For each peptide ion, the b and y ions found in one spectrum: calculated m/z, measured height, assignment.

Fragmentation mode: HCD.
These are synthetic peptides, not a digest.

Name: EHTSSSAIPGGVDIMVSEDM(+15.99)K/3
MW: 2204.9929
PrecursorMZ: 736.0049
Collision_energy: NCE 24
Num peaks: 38
147.113 19 y1
267.109 17 b2
294.148 51 y2
350.648 10 b7 2+
368.156 13 b3
407.190 11 b8 2+
409.175 22 y3
428.183 11 y7 2+
455.717 9 b9 2+
484.725 12 y8 2+
512.738 13 b11 2+
538.218 35 y4
542.221 8 b5
562.273 17 b12 2+
619.786 63 b13 2+
620.283 27 y11 2+
625.250 172 y5
629.253 16 b6
676.328 54 b14 2+
697.321 999 y13 2+
700.290 253 b7
724.318 150 y6
741.848 35 b15 2+
753.863 10 y14 2+
813.374 583 b8
834.898 5 b17 2+
855.359 181 y7
967.448 10 b10
968.443 62 y8
1024.469 39 b11
1083.470 129 y9
1123.538 16 b12
1182.538 12 y10
1238.565 56 b13
1239.560 38 y11
1296.581 34 y12
1351.649 20 b14
1393.634 132 y13

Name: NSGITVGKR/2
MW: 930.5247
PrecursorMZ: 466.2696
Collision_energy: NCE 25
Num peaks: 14
175.119 145 y1
202.082 446 b2
259.104 458 b3
280.679 44 y5 2+
360.235 202 y3
365.732 409 y7 2+
372.188 135 b4
409.248 508 y8 2+
459.304 130 y4
473.235 38 b5
560.352 999 y5
572.304 50 b6
673.436 188 y6
730.457 661 y7

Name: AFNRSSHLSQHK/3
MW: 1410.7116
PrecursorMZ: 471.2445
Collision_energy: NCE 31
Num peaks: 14
147.113 764 y1
284.172 441 y2
375.206 237 y6 2+
400.694 999 b7 2+
457.236 340 b8 2+
499.262 824 y4
500.752 197 b9 2+
564.781 353 b10 2+
597.310 489 y10 2+
612.346 744 y5
663.321 631 b6
670.845 365 y11 2+
800.380 560 b7
1128.554 288 b10

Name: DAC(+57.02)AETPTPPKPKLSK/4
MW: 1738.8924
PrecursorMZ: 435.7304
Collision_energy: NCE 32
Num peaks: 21
147.113 207 y1
187.071 133 b2
234.145 117 y2
286.692 21 y5 2+
298.864 62 y8 3+
347.102 168 b3
347.229 65 y3
350.739 15 y6 2+
364.897 70 y10 3+
399.266 173 y7 2+
418.139 62 b4
447.792 999 y8 2+
498.316 90 y9 2+
546.842 47 y10 2+
547.182 59 b5
572.377 253 y5
648.229 42 b6
661.888 15 y12 2+
700.472 40 y6
797.524 234 y7
894.577 135 y8

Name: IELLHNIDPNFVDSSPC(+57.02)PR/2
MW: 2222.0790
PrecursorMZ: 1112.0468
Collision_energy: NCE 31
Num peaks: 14
243.134 296 b2
356.218 243 b3
529.255 142 y4
606.361 182 b5
703.319 320 y6
720.404 261 b6
818.346 111 y7
833.488 108 b7
877.899 125 y15 2+
948.515 177 b8
1275.579 999 y11
1390.606 266 y12
1503.690 129 y13
1617.733 140 y14

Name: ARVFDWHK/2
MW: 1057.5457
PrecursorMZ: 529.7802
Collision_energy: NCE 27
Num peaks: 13
147.113 160 y1
228.146 29 b2
284.172 117 y2
327.214 13 b3
456.727 293 b7 2+
470.251 462 y3
474.282 18 b4
585.278 14 y4
589.309 999 b5
732.346 17 y5
775.389 290 b6
831.415 39 y6
912.448 270 b7

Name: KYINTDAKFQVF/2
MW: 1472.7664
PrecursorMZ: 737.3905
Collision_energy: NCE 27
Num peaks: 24
166.086 134 y1
265.155 159 y2
292.166 197 b2
393.213 69 y3
405.250 310 b3
519.293 70 b4
540.282 56 y4
541.287 75 b9 2+
591.811 30 y10 2+
605.317 494 b10 2+
620.340 90 b5
654.851 999 b11 2+
668.377 92 y5
735.367 246 b6
739.414 146 y6
806.404 344 b7
854.441 107 y7
934.499 289 b8
955.488 130 y8
1069.531 284 y9
1081.568 241 b9
1182.615 292 y10
1209.626 127 b10
1345.679 164 y11

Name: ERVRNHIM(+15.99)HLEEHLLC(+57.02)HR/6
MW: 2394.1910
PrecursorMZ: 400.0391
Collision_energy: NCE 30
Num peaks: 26
156.593 66 y2 2+
175.119 591 y1
264.812 62 b6 3+
271.164 56 b4 2+
279.150 69 y6 3+
293.150 66 y4 2+
312.178 449 y2
328.185 201 b5 2+
349.692 173 y5 2+
396.715 999 b6 2+
418.221 212 y6 2+
448.559 206 y10 3+
453.257 250 b7 2+
472.209 929 y3
477.914 70 b11 3+
482.743 74 y7 2+
526.775 210 b8 2+
547.264 72 y8 2+
585.293 713 y4
595.304 296 b9 2+
603.806 134 y9 2+
604.309 177 b14 3+
655.363 74 b5
698.377 309 y5
716.367 46 b11 2+
780.889 62 b12 2+

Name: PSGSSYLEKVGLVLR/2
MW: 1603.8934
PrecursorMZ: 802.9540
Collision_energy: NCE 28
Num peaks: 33
175.119 386 y1
185.092 170 b2
242.114 134 b3
288.203 193 y2
329.146 330 b4
387.271 155 y3
416.178 143 b5
500.355 91 y4
513.837 17 y9 2+
557.377 938 y5
579.241 236 b6
595.369 79 y10 2+
638.885 135 y11 2+
656.445 797 y6
682.401 155 y12 2+
692.325 252 b7
710.912 745 y13 2+
754.428 994 y14 2+
784.540 838 y7
821.368 305 b8
913.583 999 y8
949.463 262 b9
1026.667 774 y9
1048.531 298 b10
1105.552 70 b11
1189.730 353 y10
1218.636 84 b12
1276.762 297 y11
1317.705 60 b13
1363.794 79 y12
1420.816 159 y13
1430.789 66 b14
1507.848 154 y14

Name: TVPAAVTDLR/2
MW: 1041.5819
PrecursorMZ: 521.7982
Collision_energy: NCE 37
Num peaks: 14
175.119 178 y1
201.123 141 b2
288.203 999 y2
403.230 35 y3
421.740 125 y8 2+
440.250 11 b5
471.274 12 y9 2+
504.278 186 y4
603.346 204 y5
640.366 5 b7
674.383 687 y6
745.420 685 y7
755.393 11 b8
842.473 544 y8